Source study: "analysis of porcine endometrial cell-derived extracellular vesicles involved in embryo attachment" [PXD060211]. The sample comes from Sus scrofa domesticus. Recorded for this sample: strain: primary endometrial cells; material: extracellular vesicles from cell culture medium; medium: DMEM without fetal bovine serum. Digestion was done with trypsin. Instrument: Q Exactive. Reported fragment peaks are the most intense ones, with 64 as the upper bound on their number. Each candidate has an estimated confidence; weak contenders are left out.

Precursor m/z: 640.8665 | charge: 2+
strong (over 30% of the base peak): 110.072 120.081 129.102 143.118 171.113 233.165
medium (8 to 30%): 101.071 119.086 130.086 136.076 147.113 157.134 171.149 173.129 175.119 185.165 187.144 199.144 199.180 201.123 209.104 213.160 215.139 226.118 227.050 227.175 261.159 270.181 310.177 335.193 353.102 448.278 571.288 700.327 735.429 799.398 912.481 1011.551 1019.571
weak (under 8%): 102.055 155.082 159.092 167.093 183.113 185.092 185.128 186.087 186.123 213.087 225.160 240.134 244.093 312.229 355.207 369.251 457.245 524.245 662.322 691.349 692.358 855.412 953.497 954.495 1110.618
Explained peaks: F immonium (120.081), y1-H2O (129.102), b2 (171.113), a2 (143.118), b3 (270.181), y7 (912.481), y1 (147.113), Y immonium (136.076), y6 (799.398), y1-NH3 (130.086), y5 (700.327), y8 (1011.551), y4 (571.288), y2 (310.177), E immonium (102.055), y3 (457.245), b4 (369.251), internal VVL (312.229), y9 (1110.618)
Best candidate: AVVVLVENFYK 0.99
Modified residues: none
Formula: C62H97N13O16
Explained intensity: 46%
Bond coverage: 9 of 10